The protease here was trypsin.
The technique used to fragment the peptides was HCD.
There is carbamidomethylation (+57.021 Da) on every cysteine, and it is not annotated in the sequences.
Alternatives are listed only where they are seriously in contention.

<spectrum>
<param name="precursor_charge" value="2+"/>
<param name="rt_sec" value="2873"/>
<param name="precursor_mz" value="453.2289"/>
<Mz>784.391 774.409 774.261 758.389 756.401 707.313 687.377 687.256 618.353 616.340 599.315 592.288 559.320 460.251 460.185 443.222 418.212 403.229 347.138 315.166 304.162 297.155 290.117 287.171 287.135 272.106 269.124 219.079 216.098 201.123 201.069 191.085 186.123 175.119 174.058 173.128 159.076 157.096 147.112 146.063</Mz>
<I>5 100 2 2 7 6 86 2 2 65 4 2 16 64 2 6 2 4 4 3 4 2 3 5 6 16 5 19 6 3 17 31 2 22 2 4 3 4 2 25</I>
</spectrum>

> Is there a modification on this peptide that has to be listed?
No, none to report.

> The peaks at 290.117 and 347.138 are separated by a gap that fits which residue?
The gap amounts to 57.021; the matching residue is glycine (G) at residue mass 57.021.

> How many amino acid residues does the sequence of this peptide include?
Number of residues: 9.

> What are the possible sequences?
MSAGVGVER
Confidence: confident

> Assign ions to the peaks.
int. GV 157.096 | int. SA 159.076 | y1 175.119 | a2 191.085 | b2-H2O 201.069 | int. SAG 216.098 | b2 219.079 | b3-H2O 272.106 | y2-NH3 287.135 | b3 290.117 | y2 304.162 | int. SAGV 315.166 | b4 347.138 | y3 403.229 | y4-NH3 443.222 | y4 460.251 | y5 559.320 | y6-NH3 599.315 | y6 616.340 | y7 687.377 | y8-H2O 756.401 | y8 774.409

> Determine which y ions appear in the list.
y1, y2, y3, y4, y5, y6, y7 and y8.

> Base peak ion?
m/z 774.409 is labelled y8, which refers to the last 8 residues (SAGVGVER), charge 1+.

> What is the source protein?
Large ribosomal subunit protein bL19 (rplS, Q6ML99, Bdellovibrio bacteriovorus), residues 67 to 75.

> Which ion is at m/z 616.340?
m/z 616.340 is assigned as y6, that is, the last 6 residues (GVGVER), charge 1+.